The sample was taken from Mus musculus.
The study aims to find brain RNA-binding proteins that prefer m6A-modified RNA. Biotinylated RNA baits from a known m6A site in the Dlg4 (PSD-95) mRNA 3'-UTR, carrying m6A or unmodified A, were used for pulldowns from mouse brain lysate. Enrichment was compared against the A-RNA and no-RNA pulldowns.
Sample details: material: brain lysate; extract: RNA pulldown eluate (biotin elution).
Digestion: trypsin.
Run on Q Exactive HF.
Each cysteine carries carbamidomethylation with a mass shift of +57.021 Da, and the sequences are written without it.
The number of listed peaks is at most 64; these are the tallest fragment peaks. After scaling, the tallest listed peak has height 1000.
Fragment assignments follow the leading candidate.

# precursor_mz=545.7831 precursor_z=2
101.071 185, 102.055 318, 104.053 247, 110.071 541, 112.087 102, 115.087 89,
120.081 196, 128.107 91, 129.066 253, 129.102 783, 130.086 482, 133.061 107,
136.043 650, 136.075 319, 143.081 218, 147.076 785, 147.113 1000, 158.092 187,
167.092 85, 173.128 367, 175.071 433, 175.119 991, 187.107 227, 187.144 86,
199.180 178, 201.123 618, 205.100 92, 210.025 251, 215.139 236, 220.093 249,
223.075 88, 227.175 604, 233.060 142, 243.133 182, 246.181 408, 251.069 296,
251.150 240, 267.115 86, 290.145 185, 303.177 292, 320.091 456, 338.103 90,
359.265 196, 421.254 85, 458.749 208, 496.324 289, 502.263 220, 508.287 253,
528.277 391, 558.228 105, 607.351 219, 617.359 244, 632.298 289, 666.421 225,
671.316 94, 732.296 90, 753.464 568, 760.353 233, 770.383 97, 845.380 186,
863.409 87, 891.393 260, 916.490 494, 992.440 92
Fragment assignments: 147.11 [y1]; 147.08 [a2]; 129.10 [y1-H2O]; 753.46 [y7]; 110.07 [H immonium]; 916.49 [y8]; 130.09 [y1-NH3]; 320.09 [b3-H2O]; 175.07 [b2]; 246.18 [y2]; 496.32 [y4]; 104.05 [M immonium]; 502.26 [y9(2+)]; 458.75 [y8(2+)]; 359.27 [y3]; 845.38 [b8]; 338.10 [b3]; 732.30 [b7]; 421.25 [int. GLHL]
Candidate: SSM[Dioxidation]SGLHLVK, 0.90
Modified residues: dioxidation on M3 | Molecular formula: C45H79N13O16S | Calculated mass: 1089.5488 Da | Mass error: +2.6 ppm | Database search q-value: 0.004 | Taxon: Mus musculus | Observed mass: 1089.552 Da | Order not fixed by the main ion series: S4-L6